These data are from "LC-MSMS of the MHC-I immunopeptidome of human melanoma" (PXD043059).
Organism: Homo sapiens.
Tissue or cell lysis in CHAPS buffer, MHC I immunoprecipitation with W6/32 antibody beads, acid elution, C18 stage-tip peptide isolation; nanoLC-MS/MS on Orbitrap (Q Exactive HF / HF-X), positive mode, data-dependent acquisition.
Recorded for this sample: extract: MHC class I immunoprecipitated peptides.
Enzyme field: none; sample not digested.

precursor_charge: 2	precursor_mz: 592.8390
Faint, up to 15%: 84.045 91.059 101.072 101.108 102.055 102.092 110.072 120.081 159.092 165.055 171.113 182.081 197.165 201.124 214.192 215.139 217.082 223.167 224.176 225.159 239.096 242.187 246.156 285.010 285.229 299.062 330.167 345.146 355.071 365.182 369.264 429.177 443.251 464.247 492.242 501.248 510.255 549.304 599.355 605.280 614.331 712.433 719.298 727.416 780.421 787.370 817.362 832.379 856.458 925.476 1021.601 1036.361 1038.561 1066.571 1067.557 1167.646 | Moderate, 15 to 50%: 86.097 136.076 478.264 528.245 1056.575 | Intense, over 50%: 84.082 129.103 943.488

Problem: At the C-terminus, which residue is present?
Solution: Tyrosine [Y].

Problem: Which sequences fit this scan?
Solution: KLSELLRYY, 0.99

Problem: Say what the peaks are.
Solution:
84.045 → Imm-E-H2O
84.082 → Imm-K-NH3
86.097 → Imm-L/I
101.108 → a1
102.055 → Imm-E
136.076 → Imm-Y
182.081 → y1
201.124 → LS internal
214.192 → a2
217.082 → SE internal
224.176 → b2-H2O
225.159 → b2-NH3
242.187 → b2
330.167 → LSE internal
345.146 → y2
443.251 → LSEL internal
501.248 → y3
614.331 → y4
727.416 → y5
856.458 → y6
925.476 → y7-H2O
943.488 → y7
1038.561 → y8-H2O
1056.575 → y8

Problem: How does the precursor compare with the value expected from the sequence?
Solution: Theory gives m/z 592.8373; the error is then +2.8 ppm.

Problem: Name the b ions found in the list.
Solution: b2.

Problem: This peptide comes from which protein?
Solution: Heat shock protein HSP 90-alpha (HSP90AA1, P07900), residues 458 to 466.